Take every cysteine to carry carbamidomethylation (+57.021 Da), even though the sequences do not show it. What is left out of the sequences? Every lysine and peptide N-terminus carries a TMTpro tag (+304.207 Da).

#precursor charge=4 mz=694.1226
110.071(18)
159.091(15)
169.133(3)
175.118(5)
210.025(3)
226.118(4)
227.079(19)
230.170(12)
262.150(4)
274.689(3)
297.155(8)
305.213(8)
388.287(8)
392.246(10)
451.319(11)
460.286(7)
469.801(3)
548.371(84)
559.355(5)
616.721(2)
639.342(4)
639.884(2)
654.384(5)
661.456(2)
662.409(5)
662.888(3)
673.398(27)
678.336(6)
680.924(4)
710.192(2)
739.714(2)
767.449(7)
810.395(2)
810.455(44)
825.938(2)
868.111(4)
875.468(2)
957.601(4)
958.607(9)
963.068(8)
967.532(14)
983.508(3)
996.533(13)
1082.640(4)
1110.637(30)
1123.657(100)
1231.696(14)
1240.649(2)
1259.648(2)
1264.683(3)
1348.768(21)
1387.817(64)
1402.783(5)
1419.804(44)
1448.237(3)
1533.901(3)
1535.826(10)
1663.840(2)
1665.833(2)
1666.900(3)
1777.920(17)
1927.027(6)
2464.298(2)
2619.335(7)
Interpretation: GNSDKPVNDNQWHNVVVSR [99%]
Mass error: +2.2 ppm
Share of listed intensity explained: 29%
Cleavages seen: 10 of 18
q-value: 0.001
Fragment ions: H immonium at 110.071, W immonium at 159.091, y(1) at 175.118, y(2) at 262.150, intact tag at 305.213, y(4) at 460.286, y(5) at 559.355, y(6) at 673.398, b(4) at 678.336, y(7) at 810.455, y(8) at 996.533, a(5) at 1082.640, b(5) at 1110.637, b(8)-H2O at 1402.783, b(9) at 1535.826, b(11) at 1777.920

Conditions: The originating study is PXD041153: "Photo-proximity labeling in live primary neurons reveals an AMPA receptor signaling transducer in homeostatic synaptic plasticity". Organism of origin: Rattus norvegicus. Conditions of this sample: material: primary neurons. The peptides result from digestion with trypsin. Run on Orbitrap Exploris 480. Processing: isotope clusters collapsed and converted to charge 1; other peaks left as measured.